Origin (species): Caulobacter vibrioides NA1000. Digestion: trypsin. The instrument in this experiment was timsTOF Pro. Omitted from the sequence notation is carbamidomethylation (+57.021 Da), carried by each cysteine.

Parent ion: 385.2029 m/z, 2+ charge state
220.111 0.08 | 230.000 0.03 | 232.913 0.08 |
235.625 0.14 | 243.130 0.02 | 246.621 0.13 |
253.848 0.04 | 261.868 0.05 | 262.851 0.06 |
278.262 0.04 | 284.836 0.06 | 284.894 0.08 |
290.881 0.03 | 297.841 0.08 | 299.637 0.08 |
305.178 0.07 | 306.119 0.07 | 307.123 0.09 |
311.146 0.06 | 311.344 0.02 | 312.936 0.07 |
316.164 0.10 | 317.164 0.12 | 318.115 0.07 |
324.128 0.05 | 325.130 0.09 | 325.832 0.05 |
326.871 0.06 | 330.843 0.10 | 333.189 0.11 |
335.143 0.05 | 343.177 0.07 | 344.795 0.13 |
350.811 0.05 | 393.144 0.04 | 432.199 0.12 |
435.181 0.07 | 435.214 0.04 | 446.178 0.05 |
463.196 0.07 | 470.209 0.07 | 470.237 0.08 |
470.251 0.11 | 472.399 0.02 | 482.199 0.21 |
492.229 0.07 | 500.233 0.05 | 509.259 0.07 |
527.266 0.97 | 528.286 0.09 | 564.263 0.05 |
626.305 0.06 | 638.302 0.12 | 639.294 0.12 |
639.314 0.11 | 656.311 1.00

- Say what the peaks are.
  235.63,y4 2+
243.13,b2
306.12,internal-EGH-H2O
316.16,y3-NH3
324.13,internal-EGH
333.19,y3
470.25,y4
509.26,y5-H2O
527.27,y5
638.30,y6-H2O
639.29,y6-NH3
656.31,y6

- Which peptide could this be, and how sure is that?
  IEGHSAR
Posterior probability: 95%

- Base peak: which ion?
  Peak m/z 656.311 -> y6: the last 6 residues (EGHSAR), charge 1+.

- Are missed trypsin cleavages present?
  No missed cleavages.